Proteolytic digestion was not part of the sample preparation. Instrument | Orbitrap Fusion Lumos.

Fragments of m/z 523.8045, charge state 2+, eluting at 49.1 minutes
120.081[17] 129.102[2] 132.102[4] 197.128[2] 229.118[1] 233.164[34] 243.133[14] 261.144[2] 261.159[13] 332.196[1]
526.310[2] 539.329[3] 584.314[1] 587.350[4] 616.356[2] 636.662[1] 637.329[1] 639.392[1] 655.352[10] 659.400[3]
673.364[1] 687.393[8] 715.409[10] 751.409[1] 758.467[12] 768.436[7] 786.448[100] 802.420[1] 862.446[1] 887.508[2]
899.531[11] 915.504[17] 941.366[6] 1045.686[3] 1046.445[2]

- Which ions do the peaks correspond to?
  * 120.081 = imm(F)
* 132.102 = y1
* 229.118 = int(VE)
* 233.164 = a2
* 243.133 = y2-H2O
* 261.144 = y2
* 261.159 = b2
* 332.196 = b3
* 587.350 = y5
* 616.356 = b5
* 659.400 = a6
* 687.393 = b6
* 715.409 = y6
* 768.436 = y7-H2O
* 887.508 = a8
* 899.531 = y8
* 915.504 = b8

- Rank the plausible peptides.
  - FLAQRAVEL (99%)

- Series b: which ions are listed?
  b2, b3, b5, b6 and b8.

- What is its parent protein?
  CDK5 regulatory subunit-associated protein 3 (CDK5RAP3, Q96JB5), residues 363 to 371.

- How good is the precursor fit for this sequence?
  The calculated m/z equals 523.8033; accordingly, the error equals +2.3 ppm.

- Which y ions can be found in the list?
  y1, y2, y5, y6 and y8.